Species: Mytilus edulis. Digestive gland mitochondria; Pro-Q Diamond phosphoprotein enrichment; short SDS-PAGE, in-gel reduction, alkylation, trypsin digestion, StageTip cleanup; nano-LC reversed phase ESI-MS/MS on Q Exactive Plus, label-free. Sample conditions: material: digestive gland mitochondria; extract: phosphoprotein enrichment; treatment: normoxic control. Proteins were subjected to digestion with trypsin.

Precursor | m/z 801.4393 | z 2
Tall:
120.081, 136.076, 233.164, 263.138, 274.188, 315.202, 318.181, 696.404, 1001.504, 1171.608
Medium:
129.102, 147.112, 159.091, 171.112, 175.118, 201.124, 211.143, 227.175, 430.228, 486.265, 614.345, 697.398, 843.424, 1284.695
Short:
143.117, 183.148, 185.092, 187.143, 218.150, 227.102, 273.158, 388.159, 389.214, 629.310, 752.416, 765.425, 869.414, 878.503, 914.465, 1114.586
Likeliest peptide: VAFIGISNWALDPAK
Confidence in the match: 0.99
Modifications: none
Error: +1.7 ppm
Intensity explained: 58%
Order not fixed by the main ion series: V1-A2, N8-W9, A10-L11
Fragment matches: immonium F = 120.081; y1-H2O = 129.102; a2 = 143.117; y1 = 147.112; immonium W = 159.091; b2 = 171.112; y2-NH3 = 201.124; y2 = 218.150; y3 = 315.202; b3 = 318.181; int(SNW) = 388.159; y4 = 430.228; y6 = 614.345; y8 = 914.465; y9 = 1001.504; y10 = 1114.586; y11 = 1171.608; y12 = 1284.695